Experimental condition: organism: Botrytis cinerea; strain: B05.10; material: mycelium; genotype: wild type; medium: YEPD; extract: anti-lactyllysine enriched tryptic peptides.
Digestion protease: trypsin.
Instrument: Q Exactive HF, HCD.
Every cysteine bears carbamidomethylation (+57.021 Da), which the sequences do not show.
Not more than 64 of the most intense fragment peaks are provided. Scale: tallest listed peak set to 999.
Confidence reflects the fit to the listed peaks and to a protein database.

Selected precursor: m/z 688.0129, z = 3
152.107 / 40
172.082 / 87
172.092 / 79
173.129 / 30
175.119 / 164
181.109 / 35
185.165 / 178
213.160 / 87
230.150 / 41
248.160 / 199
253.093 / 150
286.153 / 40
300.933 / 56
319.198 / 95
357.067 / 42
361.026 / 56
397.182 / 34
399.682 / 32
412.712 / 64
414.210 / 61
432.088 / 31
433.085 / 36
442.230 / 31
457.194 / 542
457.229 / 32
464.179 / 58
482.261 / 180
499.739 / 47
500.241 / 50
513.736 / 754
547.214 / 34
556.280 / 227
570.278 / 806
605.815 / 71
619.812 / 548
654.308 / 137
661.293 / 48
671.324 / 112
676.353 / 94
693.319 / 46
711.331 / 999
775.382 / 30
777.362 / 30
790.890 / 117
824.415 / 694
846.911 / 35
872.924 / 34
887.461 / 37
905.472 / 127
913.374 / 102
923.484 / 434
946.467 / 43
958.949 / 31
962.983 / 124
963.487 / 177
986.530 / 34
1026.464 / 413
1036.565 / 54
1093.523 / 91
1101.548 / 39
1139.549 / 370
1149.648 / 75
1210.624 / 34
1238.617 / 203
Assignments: 248.160 y2+ +TK, 319.198 y3+ +A, 482.261 y4+ +Y, 654.308 y6+ +GD, 711.331 y7+ +G, 824.415 y8+ +I, 412.712 y8++, 923.484 y9+ +V, 1036.565 y10+ +I, 1149.648 y11+ +L, 905.472 y16++, 962.983 y17++ +D, 253.093 b2+ +HD, 399.682 b6++, 913.374 b7+ +D, 457.194 b7++, 1026.464 b8+ +L, 513.736 b8++, 1139.549 b9+ +I, 570.278 b9++, 1238.617 b10+ +V, 619.812 b10++, 676.353 b11++ +I, 790.890 b14++ +GGD, 230.150 y2-H2O+, 693.319 y7-H2O+, 1210.624 a10+, 185.165 internal IV-CO, 213.160 internal IV, 963.487 y17++ 13C
Best hit: HDYRPEDLIVIGGDYATK
Conf.: 99%
Formula: C92H140N24O30
Calculated monoisotopic mass: 2061.0167 Da
Precursor mass error: +0.1 ppm
Share of listed intensity explained: 81%
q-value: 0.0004
Residues the ladder does not order: Y3-E6, G13-D14, T17-K18